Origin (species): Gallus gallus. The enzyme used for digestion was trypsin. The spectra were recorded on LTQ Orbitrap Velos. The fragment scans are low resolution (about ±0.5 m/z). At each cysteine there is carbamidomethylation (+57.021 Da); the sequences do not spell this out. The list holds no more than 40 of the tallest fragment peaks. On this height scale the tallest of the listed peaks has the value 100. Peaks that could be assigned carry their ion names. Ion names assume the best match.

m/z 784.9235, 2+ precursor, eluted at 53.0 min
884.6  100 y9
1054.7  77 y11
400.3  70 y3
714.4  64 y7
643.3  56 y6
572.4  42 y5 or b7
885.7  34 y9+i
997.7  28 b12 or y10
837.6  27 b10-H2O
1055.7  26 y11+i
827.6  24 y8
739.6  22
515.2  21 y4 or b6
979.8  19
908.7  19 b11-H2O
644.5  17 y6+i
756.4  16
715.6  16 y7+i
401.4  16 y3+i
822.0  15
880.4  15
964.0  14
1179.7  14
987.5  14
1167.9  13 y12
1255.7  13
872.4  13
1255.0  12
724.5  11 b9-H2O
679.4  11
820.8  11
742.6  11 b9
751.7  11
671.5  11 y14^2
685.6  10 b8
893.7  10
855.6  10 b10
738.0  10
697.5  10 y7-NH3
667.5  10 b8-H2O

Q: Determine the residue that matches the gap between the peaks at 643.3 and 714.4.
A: Difference 71.1, in line with alanine (A) (residue mass 71.0).

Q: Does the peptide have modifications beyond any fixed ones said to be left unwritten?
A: None.

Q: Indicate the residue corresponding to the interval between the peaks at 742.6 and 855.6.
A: They sit 113.0 apart, and that matches leucine or isoleucine (L/I) (residue mass 113.1).

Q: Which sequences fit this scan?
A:
* VAGSSLGLGLAAGDPQR - 0.99

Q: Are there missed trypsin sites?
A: Zero.

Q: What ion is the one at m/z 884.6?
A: The annotation at m/z 884.6 is y9, which stands for the last 9 residues (GLAAGDPQR), charge 1+.